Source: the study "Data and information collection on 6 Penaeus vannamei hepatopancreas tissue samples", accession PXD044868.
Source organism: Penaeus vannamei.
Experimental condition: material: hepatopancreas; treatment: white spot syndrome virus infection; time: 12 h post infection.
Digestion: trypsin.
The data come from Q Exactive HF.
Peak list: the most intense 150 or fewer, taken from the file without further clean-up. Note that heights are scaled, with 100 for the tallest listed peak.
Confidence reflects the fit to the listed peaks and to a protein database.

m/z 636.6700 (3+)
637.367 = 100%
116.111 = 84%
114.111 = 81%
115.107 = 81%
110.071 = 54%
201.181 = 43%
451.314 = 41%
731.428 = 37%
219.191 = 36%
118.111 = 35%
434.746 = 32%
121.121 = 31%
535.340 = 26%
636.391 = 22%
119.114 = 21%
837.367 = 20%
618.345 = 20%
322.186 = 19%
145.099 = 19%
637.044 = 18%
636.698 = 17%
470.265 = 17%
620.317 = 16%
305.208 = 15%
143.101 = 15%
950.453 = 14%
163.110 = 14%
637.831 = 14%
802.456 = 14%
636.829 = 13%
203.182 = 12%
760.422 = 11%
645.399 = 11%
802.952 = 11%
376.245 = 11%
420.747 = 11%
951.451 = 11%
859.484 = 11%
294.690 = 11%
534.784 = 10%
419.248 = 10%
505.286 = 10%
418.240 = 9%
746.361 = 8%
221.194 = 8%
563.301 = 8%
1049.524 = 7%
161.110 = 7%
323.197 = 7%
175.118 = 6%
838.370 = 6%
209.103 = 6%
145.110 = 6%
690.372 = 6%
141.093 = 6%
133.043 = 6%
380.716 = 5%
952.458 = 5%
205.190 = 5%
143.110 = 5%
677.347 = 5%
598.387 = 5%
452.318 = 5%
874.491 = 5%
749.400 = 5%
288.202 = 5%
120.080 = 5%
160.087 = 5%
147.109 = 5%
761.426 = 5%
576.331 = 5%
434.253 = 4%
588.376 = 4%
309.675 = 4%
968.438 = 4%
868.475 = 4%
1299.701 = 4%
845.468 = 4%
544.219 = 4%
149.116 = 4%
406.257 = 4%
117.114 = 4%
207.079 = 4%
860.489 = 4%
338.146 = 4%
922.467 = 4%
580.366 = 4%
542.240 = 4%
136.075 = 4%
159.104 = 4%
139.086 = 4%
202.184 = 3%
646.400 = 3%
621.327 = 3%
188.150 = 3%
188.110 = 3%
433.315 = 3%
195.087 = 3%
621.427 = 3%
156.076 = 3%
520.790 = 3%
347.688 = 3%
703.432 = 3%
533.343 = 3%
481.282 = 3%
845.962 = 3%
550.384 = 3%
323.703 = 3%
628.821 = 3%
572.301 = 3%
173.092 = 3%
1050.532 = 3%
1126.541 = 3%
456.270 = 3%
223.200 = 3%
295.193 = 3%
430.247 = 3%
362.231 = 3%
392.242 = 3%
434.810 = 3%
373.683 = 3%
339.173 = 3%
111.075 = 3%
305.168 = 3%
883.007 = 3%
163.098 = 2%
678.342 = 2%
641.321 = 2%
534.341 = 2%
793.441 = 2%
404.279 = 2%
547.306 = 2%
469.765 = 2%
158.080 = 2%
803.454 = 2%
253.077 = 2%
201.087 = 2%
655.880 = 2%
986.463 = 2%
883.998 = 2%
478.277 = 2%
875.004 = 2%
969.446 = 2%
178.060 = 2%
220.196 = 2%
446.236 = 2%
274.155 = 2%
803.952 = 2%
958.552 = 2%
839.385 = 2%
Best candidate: (itraq8)-AEDGC(cam)LVVDGHK(itraq8) (very high)
Formula: C67[13C]14H134N22[15N]2O26S
Calculated monoisotopic mass: 1907.0032 Da
Precursor error: -7.9 ppm
Share of listed intensity explained: 42%
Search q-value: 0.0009
Neutral mass: 1906.988 Da
Fragment ions: 110.071 is imm(H), 111.075 is imm(H) 13C, 114.111 is reporter ion, 115.107 is reporter ion, 116.111 is reporter ion, 117.114 is reporter ion, 118.111 is reporter ion, 119.114 is reporter ion, 121.121 is reporter ion, 133.043 is imm(C(cam)), 294.690 is y2++, 295.193 is y2++ 13C, 323.197 is y3++, 376.245 is b1+, 380.716 is y4++, 430.247 is y5++, 451.314 is y1+, 452.318 is y1+ 13C, 505.286 is b2+, 588.376 is y2+, 620.317 is b3+, 645.399 is y3+, 646.400 is y3+ 13C, 677.347 is b4+, 760.422 is y4+, 761.426 is y4+ 13C, 837.367 is b5+, 838.370 is b5+ 13C, 859.484 is y5+, 860.489 is y5+ 13C, 950.453 is b6+, 951.451 is b6+ 13C, 952.458 is b6+ 13C2, 958.552 is y6+, 1049.524 is b7+, 1050.532 is b7+ 13C